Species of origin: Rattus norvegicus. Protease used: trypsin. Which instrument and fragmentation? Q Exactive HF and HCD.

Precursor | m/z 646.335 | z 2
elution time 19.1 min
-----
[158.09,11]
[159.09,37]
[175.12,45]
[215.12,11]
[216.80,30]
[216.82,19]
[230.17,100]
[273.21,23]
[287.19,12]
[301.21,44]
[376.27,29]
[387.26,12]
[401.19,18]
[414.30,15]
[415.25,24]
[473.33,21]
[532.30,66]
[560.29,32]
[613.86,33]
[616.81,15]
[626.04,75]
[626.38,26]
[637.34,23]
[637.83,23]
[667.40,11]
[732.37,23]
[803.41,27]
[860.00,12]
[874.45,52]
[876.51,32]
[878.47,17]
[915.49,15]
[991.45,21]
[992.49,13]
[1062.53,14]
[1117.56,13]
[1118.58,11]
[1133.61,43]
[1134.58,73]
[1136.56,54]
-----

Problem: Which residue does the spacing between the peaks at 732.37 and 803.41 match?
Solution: The gap amounts to 71.04; the matching residue is alanine (A) at residue mass 71.04.

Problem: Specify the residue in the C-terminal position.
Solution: Arginine, i.e. R.

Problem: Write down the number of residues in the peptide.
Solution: 10 residues long.

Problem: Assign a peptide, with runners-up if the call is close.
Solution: [+229.1629]-ASTNEAAWGR
Reliability: 99%

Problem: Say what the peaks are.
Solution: 158.09 y1-NH3 | 159.09 imm(W) | 175.12 y1 | 215.12 y2-NH3 | 230.17 tag ion | 273.21 a1 | 301.21 b1 | 401.19 y3-NH3 | 560.29 y5 | 637.34 parent-H2O++ | 637.83 parent-NH3++ | 732.37 b5 | 803.41 b6 | 874.45 b7 | 991.45 y9 | 1117.56 b9